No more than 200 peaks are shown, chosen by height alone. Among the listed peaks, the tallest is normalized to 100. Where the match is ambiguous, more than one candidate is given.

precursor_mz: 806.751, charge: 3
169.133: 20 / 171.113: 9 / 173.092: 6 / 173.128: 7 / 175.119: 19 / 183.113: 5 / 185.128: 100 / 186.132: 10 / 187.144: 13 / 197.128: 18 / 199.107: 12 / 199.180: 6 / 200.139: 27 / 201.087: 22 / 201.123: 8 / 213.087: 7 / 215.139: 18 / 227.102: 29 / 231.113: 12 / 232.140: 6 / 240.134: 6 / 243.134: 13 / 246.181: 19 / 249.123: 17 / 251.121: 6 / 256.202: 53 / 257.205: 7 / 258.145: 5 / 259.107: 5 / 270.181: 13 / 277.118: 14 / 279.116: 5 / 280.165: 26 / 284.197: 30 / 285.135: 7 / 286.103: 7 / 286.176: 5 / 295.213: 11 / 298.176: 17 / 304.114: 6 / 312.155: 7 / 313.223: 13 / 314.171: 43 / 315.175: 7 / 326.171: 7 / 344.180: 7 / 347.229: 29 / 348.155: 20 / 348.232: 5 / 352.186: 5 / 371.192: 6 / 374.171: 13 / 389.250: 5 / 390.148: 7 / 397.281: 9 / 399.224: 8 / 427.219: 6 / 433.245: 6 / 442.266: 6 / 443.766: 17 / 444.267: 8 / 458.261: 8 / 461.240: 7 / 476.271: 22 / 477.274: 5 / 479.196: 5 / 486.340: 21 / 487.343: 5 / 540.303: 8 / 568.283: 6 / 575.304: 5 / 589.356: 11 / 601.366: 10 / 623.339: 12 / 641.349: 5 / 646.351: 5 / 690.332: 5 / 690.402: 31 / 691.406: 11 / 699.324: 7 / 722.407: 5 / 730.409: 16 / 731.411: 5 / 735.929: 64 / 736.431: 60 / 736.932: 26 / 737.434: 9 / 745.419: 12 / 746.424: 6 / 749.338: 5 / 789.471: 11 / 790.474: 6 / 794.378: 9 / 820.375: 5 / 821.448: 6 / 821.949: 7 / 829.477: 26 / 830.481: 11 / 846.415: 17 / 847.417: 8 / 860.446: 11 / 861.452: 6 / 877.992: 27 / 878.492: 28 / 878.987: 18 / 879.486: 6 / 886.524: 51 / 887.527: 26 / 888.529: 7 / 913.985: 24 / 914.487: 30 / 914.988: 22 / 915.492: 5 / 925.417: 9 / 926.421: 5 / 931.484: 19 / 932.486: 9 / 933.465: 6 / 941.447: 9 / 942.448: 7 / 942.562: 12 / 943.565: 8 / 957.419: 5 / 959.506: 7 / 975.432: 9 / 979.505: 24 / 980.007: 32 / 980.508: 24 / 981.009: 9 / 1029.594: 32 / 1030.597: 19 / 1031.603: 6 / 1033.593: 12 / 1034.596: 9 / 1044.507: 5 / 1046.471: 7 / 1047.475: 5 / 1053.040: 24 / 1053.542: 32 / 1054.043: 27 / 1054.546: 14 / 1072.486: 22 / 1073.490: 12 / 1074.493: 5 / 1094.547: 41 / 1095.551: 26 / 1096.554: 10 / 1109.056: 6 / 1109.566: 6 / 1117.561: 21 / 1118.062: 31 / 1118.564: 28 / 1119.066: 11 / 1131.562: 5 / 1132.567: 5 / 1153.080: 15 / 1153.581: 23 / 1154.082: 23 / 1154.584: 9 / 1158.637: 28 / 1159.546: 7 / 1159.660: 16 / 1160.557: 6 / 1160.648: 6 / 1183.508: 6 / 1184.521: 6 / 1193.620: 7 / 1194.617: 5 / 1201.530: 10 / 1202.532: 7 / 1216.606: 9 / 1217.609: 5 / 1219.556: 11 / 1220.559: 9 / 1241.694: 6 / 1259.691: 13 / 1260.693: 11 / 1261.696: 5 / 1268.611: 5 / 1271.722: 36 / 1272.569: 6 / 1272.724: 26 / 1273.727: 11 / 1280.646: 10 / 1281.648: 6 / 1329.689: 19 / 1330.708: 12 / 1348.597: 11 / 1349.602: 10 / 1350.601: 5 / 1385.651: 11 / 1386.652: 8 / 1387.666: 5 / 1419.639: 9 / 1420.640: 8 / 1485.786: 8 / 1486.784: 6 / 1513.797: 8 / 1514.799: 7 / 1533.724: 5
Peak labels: 246.181 (y2 +VK) | 347.229 (y3 +T) | 476.271 (y4 +E) | 589.356 (y5 +I) | 690.402 (y6 +T) | 789.471 (y7 +V) | 886.524 (y8 +P) | 443.766 (y8^2) | 1033.593 (y9 +F) | 1259.691 (y11 +PE) | 1485.786 (y13 +PE) | 821.448 (y14^2 +R) | 913.985 (y16^2 +AN) | 979.505 (y17^2 +M) | 1053.040 (y18^2 +F) | 1117.561 (y19^2 +E) | 1153.080 (y20^2 +A) | 185.128 (b2 +IA) | 314.171 (b3 +E) | 461.240 (b4 +F) | 933.465 (b8) | 1159.546 (b10 +PE) | 1385.651 (b12 +PE) | 458.261 (y4-H2O) | 1109.056 (y19-NH3^2) | 286.176 (a3) | 433.245 (a4) | 1131.562 (a10) | 280.165 (internal PVT-H2O) | 298.176 (internal PVT) | 326.171 (internal TIE-H2O) | 344.180 (internal TIE) | 348.155 (internal AEF) | 374.171 (internal PEF) | 479.196 (internal AEFM) | 540.303 (internal PVTIE) | 641.349 (internal PVTIET) | 186.132 (b2 isotope) | 315.175 (b3 isotope) | 348.232 (y3 isotope) | 444.267 (y8^2 isotope) | 477.274 (y4 isotope) | 691.406 (y6 isotope) | 790.474 (y7 isotope) | 821.949 (y14^2 isotope) | 887.527 (y8 isotope) | 888.529 (y8 2nd isotope) | 914.487 (y16^2 isotope) | 914.988 (y16^2 2nd isotope) | 915.492 (y16^2 3rd isotope) | 980.007 (y17^2 isotope) | 980.508 (y17^2 2nd isotope) | 981.009 (y17^2 3rd isotope) | 1034.596 (y9 isotope) | 1053.542 (y18^2 isotope) | 1054.043 (y18^2 2nd isotope) | 1054.546 (y18^2 3rd isotope) | 1109.566 (y19-NH3^2 isotope) | 1118.062 (y19^2 isotope) | 1118.564 (y19^2 2nd isotope) | 1119.066 (y19^2 3rd isotope) | 1132.567 (a10 isotope) | 1153.581 (y20^2 isotope) | 1154.082 (y20^2 2nd isotope) | 1154.584 (y20^2 3rd isotope) | 1160.557 (b10 isotope) | 1260.693 (y11 isotope) | 1261.696 (y11 2nd isotope) | 1386.652 (b12 isotope) | 1387.666 (b12 2nd isotope) | 1486.784 (y13 isotope)
Assignment: IAEFMANRPEPEFPVTIETVK
Match confidence: very high
Lower-ranked matches: nothing close
Chemical formula: C110H172N26O33S
Bond coverage: 16 of 20
Protein: Multidrug transporter, HlyD family (VSAL_I0090, B6EP36)
Protein positions: 30-50
Taxon: Aliivibrio salmonicida
Observed mass: 2417.231 Da
Residues the ladder does not order: A6-N7, P9-E10, P11-E12, V20-K21

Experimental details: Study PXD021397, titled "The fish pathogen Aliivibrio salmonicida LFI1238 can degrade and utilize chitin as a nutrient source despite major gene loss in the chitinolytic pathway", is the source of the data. Sample source (organism): Aliivibrio salmonicida LFI1238. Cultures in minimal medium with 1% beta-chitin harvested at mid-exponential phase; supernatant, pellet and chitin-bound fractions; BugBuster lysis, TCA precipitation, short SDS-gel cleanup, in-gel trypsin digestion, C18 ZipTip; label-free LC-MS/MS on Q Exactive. Conditions of this sample: strain: LFI1238; medium: minimal medium with 1% beta-chitin as sole carbon source; time: mid-exponential phase. Cleavage enzyme: trypsin. How were the spectra acquired? On Q Exactive, using HCD.